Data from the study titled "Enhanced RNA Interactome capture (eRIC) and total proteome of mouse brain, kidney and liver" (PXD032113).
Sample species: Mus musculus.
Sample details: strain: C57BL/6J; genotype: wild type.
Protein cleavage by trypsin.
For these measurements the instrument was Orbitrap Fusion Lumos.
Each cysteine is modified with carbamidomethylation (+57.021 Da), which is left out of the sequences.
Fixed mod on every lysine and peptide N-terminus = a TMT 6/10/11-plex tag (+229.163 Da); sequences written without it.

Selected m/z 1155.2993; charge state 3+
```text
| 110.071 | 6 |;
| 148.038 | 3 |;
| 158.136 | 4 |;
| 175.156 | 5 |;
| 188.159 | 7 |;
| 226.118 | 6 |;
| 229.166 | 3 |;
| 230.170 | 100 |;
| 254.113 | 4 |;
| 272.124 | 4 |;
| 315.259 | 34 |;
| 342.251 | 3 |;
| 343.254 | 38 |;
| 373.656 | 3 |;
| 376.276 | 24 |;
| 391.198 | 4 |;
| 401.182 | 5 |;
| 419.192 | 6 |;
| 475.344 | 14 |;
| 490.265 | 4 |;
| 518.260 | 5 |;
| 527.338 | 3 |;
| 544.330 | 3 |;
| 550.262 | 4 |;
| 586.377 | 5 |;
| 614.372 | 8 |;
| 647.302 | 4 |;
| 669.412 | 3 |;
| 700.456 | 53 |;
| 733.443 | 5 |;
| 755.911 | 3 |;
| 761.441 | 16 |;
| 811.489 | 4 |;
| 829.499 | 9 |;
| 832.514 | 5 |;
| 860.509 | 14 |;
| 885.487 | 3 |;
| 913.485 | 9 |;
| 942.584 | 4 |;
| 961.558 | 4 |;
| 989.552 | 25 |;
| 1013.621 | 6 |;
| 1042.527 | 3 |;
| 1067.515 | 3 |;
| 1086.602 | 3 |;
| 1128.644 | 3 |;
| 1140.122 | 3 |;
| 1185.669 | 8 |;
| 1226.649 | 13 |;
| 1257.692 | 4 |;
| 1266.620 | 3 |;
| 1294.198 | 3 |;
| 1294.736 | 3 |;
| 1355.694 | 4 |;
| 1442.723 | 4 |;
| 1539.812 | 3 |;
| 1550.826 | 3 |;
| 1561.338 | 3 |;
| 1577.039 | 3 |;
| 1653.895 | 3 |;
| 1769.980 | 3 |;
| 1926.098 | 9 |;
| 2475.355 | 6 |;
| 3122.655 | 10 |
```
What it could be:
#1 LPSSFVEPVHSEPVKDEDALEPQVK (99%)
Modified residues: only the fixed ones
Precursor mass error: -2.7 ppm
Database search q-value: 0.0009
Source protein: A-kinase anchor protein 1, mitochondrial (Akap1, O08715)
Peak identities:
mz,ion
376.28,y1+ +K
475.34,y2+ +V
700.46,y4+ +PQ
829.50,y5+ +E
942.58,y6+ +L
1013.62,y7+ +A
1128.64,y8+ +D
1257.69,y9+ +E
1926.10,y13+
1140.12,y16++ +HSE
2475.36,y18+ +PV
1561.34,y24++
343.25,b1+ +L
527.34,b3+ +PS
614.37,b4+ +S
761.44,b5+ +F
860.51,b6+ +V
989.55,b7+ +E
1086.60,b8+ +P
1185.67,b9+ +V
586.38,y3-NH3+
811.49,y5-H2O+
1355.69,y10-NH3+
1294.20,y19-NH3++
315.26,a1+
733.44,a5+
832.51,a6+
961.56,a7+
226.12,internal PQ
254.11,internal PSS-H2O
272.12,internal PSS
419.19,internal PSSF
518.26,internal PSSFV
550.26,internal PVHSE
647.30,internal PSSFVE
669.41,internal PVKD
913.49,internal PVKDED
110.07,imm. H
230.17,cleaved tag